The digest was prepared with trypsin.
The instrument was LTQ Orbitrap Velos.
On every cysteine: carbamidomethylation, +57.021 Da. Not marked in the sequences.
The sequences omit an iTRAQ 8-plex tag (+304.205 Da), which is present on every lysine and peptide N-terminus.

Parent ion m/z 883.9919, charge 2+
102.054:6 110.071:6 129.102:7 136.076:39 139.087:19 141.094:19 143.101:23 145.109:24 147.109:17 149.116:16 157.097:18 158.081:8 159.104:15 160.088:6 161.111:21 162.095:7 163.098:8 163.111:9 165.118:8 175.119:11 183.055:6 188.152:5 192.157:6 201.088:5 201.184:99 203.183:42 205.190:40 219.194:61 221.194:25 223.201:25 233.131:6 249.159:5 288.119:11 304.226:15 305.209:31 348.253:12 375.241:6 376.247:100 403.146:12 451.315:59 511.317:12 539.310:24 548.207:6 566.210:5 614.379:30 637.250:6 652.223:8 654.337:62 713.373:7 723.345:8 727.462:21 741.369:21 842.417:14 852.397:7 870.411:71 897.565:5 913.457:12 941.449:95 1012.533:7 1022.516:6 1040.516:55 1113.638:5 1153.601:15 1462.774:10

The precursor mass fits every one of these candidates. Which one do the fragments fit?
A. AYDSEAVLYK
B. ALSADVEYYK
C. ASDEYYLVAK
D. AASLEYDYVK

A; AYDSEAVLYK.

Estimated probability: 99%
Fragment annotation: 102.054 E immonium | 136.076 Y immonium | 201.088 EA internal | 288.119 SEA internal | 305.209 whole tag | 348.253 a1 | 376.247 b1 | 403.146 DSEA internal | 451.315 y1 | 511.317 a2 | 539.310 b2 | 614.379 y2 | 654.337 b3 | 713.373 a4 | 727.462 y3 | 741.369 b4 | 842.417 a5 | 852.397 b5-H2O | 870.411 b5 | 897.565 y5 | 913.457 a6 | 941.449 b6 | 1040.516 b7 | 1113.638 y7 | 1153.601 b8